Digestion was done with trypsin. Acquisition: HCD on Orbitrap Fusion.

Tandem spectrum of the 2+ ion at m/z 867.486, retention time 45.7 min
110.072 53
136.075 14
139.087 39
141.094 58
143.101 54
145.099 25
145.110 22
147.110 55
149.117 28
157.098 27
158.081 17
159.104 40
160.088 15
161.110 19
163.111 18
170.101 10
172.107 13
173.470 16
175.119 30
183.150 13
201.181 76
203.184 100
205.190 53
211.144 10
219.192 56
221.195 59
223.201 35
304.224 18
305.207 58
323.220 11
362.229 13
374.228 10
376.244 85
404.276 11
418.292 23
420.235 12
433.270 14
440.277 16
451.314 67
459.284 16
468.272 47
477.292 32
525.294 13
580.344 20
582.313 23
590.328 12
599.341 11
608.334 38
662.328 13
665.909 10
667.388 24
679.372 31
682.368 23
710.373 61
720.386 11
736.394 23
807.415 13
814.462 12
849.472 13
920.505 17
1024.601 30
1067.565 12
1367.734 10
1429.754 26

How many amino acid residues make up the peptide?
Peptide length = 10 residues.

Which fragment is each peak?
y1+ 451.314; y3+ 667.388; y4+ 814.462; y6+ 1024.601; b1+ 468.272; b2+ 525.294; b3+ 582.313; b4+ 710.373; b5+ 807.415; b6+ 920.505; b7+ 1067.565; a1+ 440.277; immonium Y 136.075; tag ion 305.207

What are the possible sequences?
(itraq8)-YGGQPLFSEK(itraq8) (firm)

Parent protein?
Heterogeneous nuclear ribonucleoprotein U-like protein 2 (A0A4X1VK55), residues 246 to 255 (not unique: other genes encoding it, 5).

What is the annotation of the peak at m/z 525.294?
Peak m/z 525.294 -> b2+: the first 2 residues (YG), charge 1+.

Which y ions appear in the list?
y1, y3, y4 and y6.